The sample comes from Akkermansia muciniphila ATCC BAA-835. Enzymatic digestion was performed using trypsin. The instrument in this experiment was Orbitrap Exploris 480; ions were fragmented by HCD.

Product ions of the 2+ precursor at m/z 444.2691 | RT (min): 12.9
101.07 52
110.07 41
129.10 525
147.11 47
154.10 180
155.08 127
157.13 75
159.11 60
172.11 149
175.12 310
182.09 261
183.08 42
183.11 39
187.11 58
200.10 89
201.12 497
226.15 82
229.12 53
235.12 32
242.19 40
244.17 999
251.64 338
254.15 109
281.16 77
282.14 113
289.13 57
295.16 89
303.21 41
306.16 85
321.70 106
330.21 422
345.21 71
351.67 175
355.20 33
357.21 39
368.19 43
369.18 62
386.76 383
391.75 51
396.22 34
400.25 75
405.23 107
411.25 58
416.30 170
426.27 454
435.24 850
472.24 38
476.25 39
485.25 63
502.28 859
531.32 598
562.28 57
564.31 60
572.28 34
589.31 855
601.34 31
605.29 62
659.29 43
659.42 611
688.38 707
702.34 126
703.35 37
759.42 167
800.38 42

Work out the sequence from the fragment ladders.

Neutral precursor mass: 886.524 Da, from m/z 444.2691 at charge 2+.

Start at 19.018 (water plus a proton) and follow the y series from the C-terminus:
y1 175.12: +156.10 = R
y2 303.21: +128.09 = K
y3 416.30: +113.09 = L/I
y4 531.32: +115.02 = D
y5 659.42: +128.10 = K
The last y ion falls 228.11 short of MH+, which corresponds to maybe D + L/I, or E + V, or M + P; order not shown

The b ions, taken from the N-terminus, build up from a proton (1.007):
b2 229.12: +228.11 = maybe D + L/I, or E + V, or M + P; order not shown
b3 357.21: +128.09 = K
b4 472.24: +115.03 = D
The whole peptide (MH+ - H2O) lies 397.28 above the last b ion, matching an unread stretch

The steps fix [gap 228.11]KDLKR, where a mass stands for residues that they leave open. Any L could be I.

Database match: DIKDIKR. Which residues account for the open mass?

228.11 = DI (calculated 228.111)
Total: 886.524 Da calculated, 886.524 Da from the precursor.

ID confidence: 99%
Peak annotations: 175.12 y1, 303.21 y2, 416.30 y3, 531.32 y4, 659.42 y5, 330.21 y5²⁺, 386.76 y6²⁺, 229.12 b2, 357.21 b3, 472.24 b4, 321.70 y5-NH3²⁺, 201.12 a2
Probable second peptide in the scan: QAVSPVMR [z=2] - 200.10 b2, 306.16 y2, 405.23 y3, 502.28 y4, 589.31 y5, 688.38 y6, 759.42 y7